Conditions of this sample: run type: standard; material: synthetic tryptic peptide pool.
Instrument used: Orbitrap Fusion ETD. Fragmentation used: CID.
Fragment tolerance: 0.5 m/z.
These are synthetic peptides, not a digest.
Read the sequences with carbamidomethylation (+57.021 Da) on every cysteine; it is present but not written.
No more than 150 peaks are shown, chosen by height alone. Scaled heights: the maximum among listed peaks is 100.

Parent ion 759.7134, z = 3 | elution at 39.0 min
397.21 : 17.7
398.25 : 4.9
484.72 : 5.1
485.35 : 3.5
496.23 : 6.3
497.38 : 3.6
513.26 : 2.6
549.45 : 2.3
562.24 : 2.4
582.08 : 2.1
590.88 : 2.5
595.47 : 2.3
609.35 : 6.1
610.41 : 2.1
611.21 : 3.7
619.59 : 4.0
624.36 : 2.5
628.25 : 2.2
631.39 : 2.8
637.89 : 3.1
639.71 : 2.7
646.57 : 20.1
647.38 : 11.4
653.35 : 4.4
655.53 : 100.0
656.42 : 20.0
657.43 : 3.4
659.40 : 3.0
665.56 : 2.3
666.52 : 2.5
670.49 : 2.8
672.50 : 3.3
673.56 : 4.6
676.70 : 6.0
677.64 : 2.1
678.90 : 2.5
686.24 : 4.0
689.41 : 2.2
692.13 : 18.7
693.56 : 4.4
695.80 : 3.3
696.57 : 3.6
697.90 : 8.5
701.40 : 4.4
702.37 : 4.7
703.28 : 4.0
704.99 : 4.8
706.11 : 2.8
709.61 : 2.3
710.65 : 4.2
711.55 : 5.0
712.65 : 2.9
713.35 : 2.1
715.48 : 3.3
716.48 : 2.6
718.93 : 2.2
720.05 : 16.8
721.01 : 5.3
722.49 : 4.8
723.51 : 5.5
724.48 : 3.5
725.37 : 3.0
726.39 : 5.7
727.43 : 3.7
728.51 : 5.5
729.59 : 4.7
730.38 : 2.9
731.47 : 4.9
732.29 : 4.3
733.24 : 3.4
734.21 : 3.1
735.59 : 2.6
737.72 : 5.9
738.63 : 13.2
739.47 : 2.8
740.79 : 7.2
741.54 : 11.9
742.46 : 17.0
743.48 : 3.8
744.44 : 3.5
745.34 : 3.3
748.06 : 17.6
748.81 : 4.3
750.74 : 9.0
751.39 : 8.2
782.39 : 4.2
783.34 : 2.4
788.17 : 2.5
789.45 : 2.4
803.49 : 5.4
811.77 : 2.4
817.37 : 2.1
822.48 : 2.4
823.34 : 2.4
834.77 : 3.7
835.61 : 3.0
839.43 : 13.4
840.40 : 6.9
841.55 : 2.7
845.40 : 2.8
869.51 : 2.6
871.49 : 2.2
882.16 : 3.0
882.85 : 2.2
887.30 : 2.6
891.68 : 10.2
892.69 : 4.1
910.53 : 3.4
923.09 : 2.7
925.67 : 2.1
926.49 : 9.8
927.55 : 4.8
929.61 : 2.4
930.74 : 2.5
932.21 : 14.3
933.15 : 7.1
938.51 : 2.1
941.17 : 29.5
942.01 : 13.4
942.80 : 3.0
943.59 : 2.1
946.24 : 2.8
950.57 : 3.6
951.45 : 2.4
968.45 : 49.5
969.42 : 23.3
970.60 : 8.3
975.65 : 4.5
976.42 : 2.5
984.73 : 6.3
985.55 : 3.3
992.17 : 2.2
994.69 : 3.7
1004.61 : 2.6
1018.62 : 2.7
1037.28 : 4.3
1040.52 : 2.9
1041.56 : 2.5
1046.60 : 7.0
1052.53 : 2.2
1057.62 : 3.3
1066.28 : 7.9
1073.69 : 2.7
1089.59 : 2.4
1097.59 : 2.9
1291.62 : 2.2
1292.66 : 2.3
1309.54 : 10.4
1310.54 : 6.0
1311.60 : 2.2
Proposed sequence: SVPHYAAIEPDGNGLM(ox)IVSYK (0.99)
Elemental formula: C102H157N25O32S | Mass error: +1.6 ppm | Backbone bonds with an ion: 11 of 20 | Observed mass: 2276.118 Da | Stretches of unproven order: S1-V2, P3-A7, P10-D11, L15-M16, S19-K21
Fragment annotation: y3 397.21, y4 496.23, y5 609.35, y7 869.51, y8 926.49, y9 1040.52, y10 1097.59, y12 1309.54, y12^2+ 655.53, y13^2+ 720.05, y19^3+ 697.90, b7 726.39, b8 839.43, b9 968.45, b17^2+ 891.68, b18^2+ 941.17, b18-18^2+ 932.21, y3 isotope 398.25, y5 isotope 610.41, b8 isotope 840.40, y8 isotope 927.55, b9 isotope 969.42, y12 isotope 1310.54